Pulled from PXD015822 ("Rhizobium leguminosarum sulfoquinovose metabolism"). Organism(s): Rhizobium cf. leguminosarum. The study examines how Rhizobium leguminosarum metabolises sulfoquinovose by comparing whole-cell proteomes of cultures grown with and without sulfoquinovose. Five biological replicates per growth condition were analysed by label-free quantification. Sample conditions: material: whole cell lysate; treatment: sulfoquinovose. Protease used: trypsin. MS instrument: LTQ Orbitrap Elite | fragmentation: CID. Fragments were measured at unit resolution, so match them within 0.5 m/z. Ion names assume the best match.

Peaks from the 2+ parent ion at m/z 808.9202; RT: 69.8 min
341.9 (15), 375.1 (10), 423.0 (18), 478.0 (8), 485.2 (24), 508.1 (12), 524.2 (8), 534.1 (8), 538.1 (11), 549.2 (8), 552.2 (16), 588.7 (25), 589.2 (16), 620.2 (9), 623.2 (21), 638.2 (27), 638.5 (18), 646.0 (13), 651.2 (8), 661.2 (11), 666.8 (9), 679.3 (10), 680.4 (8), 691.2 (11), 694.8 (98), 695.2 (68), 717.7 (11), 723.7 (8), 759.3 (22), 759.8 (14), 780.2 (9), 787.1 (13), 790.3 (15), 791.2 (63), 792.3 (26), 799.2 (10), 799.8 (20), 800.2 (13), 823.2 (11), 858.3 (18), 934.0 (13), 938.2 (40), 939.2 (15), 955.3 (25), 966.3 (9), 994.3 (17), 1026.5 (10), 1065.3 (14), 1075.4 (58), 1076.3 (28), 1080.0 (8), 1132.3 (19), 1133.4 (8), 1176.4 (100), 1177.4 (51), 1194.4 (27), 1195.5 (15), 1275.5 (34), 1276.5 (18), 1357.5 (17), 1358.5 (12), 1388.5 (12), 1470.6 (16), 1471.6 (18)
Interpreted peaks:
* 552.2 = y4
* 623.2 = y5 +A
* 938.2 = y7 +EW
* 1075.4 = y8 +H
* 1176.4 = y9 +T
* 1275.5 = y10 +V
* 638.2 = y10++
* 1388.5 = y11 +I
* 694.8 = y11++
* 759.3 = y12++ +E
* 341.9 = b3 +VEI
* 679.3 = b6 +VTH
* 994.3 = b8 +EW
* 1065.3 = b9 +A
* 1194.4 = b10 +E
* 1357.5 = b11 +Y
* 1470.6 = b12 +L
* 534.1 = y4-H2O
* 524.2 = b5-H2O
* 661.2 = b6-H2O
* 790.3 = b7-H2O
* 423.0 = y3 or b4-H2O
* 588.7 = y9++ or b10-H2O++
* 799.8 = p-H2O++
* 939.2 = y7 isotope
* 1076.3 = y8 isotope
* 1177.4 = y9 isotope
* 1195.5 = b10 isotope
* 1276.5 = y10 isotope
* 1358.5 = b11 isotope
Leading candidate: VEIVTHEWAEYLK
Match confidence: 0.99
Monoisotopic mass: 1615.8246 Da
Precursor error: +0.8 ppm
Share of listed intensity explained: 59%
Bonds covered: 11 of 12
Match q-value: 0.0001
Neutral mass: 1615.826 Da